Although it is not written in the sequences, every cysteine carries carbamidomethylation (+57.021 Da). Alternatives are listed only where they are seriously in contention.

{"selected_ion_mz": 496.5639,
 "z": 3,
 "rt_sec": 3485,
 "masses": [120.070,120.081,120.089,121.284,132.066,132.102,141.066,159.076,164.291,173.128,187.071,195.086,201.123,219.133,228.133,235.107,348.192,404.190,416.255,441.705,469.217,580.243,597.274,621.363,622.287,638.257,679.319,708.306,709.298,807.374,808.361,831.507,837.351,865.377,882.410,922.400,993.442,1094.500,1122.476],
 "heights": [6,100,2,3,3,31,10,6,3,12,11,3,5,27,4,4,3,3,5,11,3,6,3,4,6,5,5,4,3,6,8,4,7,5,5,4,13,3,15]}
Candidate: ADVQAHGEGQEFSI
Confidence in the match: 99%
Modifications: none; Calculated mass: 1486.6688 Da; Explained intensity: 68%; Bonds covered: 9 of 13; Protein match: Inter-alpha-trypsin inhibitor heavy chain H1 (ITIH1, P19827); Residues the ladder does not order: A1-D2, V3-H6
Ions assigned: 120.081 is Imm-F; 132.102 is y1; 219.133 is y2; 1122.476 is b11; 993.442 is b10; 187.071 is b2; 808.361 is b8; 622.287 is b6; 159.076 is a2; 679.319 is b7; 865.377 is b9; 201.123 is y2-H2O; 228.133 is VQ internal; 235.107 is FS internal; 348.192 is y3-H2O; 195.086 is HG internal

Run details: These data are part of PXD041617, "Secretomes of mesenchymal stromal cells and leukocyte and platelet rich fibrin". The sample is from Homo sapiens. Recorded for this sample: material: L-PRF conditioned medium; extract: conditioned medium, 3 kDa ultrafiltration. Proteolysis was carried out with trypsin. Instrument: LTQ Orbitrap Elite; fragmentation: HCD.